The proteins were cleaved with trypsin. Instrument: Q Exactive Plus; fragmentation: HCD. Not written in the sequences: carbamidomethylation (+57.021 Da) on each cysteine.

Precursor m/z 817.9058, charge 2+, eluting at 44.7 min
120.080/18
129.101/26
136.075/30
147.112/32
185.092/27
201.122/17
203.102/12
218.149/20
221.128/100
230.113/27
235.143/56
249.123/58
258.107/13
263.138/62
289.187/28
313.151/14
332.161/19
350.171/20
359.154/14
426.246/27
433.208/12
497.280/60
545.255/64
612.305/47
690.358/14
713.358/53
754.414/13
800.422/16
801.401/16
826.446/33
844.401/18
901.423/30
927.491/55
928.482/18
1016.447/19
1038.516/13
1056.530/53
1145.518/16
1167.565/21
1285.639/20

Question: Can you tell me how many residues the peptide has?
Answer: Residues: 15.

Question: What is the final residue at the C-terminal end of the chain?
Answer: Lysine [K].

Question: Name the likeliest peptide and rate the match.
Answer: TFTTQETLTN(deam)AHAAK
Conf.: 99%

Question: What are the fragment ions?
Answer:
ion	m/z
imm F	120.08
y1-H2O	129.10
y1	147.11
int(TT-H2O)	185.09
y2-NH3	201.12
int(TT)	203.10
y2	218.15
a2	221.13
int(TQ)	230.11
b2	249.12
int(QE)	258.11
y3	289.19
b3-H2O	332.16
b3	350.17
int(TQE)	359.15
y4	426.25
b4-H2O	433.21
y5	497.28
y6	612.31
y7	713.36
y8	826.45
y9	927.49
y10-H2O	1038.52
y10	1056.53
y11-NH3	1167.57
y12	1285.64

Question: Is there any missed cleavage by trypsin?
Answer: Missed cleavages: none.